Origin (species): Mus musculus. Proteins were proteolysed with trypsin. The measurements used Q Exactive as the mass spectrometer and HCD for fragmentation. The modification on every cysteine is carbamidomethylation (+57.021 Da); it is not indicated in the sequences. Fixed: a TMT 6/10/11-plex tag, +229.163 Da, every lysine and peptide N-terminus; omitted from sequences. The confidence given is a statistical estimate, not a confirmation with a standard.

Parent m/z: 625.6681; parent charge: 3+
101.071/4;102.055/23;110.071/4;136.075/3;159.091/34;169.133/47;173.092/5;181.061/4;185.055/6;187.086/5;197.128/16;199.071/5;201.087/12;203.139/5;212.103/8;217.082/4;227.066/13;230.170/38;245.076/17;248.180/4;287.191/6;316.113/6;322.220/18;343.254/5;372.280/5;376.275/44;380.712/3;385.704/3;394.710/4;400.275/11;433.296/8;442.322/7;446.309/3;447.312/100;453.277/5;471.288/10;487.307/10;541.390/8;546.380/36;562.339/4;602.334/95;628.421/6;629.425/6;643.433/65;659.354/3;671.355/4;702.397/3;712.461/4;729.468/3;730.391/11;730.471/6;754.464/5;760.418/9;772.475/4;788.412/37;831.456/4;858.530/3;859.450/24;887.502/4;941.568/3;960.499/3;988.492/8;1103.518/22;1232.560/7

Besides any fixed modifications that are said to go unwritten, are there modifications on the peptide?
No modifications to list.

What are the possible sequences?
GLSDWAEDEPVAK (prob. 0.99)

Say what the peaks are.
y1 376.275, y2 447.312, y3 546.380, y4 643.433, y4²⁺ 322.220, y5 772.475, y6 887.502, b1 287.191, b2 400.275, b3 487.307, b4 602.334, b5 788.412, b6 859.450, b7 988.492, b8 1103.518, b9 1232.560, y5-H2O 754.464, a2 372.280, a5 760.418, a6 831.456, a7 960.499, internal PV-CO 169.133, internal AE-CO 173.092, internal PV 197.128, internal AE 201.087, internal ED-CO 217.082, internal ED-H2O 227.066, internal ED 245.076, internal AED 316.113, immonium E 102.055, immonium W 159.091, tag ion 230.170

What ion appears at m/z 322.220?
The m/z 322.220 peak is y4²⁺, meaning the last 4 residues (PVAK), charge 2+.

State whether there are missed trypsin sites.
None present.

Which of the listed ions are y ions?
y1, y2, y3, y4, y5 and y6.